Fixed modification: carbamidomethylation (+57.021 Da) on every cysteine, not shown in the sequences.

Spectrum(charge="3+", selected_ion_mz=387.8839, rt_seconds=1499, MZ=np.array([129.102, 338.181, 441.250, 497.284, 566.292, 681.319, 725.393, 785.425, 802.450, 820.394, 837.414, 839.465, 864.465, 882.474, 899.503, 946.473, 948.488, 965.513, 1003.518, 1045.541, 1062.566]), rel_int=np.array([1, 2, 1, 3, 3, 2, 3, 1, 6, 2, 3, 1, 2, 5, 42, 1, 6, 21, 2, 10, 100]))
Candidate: VPKRDVERY (prob. 0.99)
PTMs: none
Elemental formula: C51H84N16O15
Precursor error: -0.3 ppm
Intensity explained: 71%
Bond coverage: 6 of 8
Protein match: DNA-directed RNA polymerase III subunit RPC7-like (POLR3GL, Q9BT43)
Explained peaks: 338.181 y2+; 497.284 int PKRD; 566.292 y4+; 681.319 y5+; 725.393 int PKRDVE; 820.394 y6-NH3+; 837.414 y6+; 948.488 y7-NH3+; 965.513 y7+; 1045.541 y8-NH3+; 1062.566 y8+

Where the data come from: Protease digestion: not performed. Run on Orbitrap Fusion Lumos.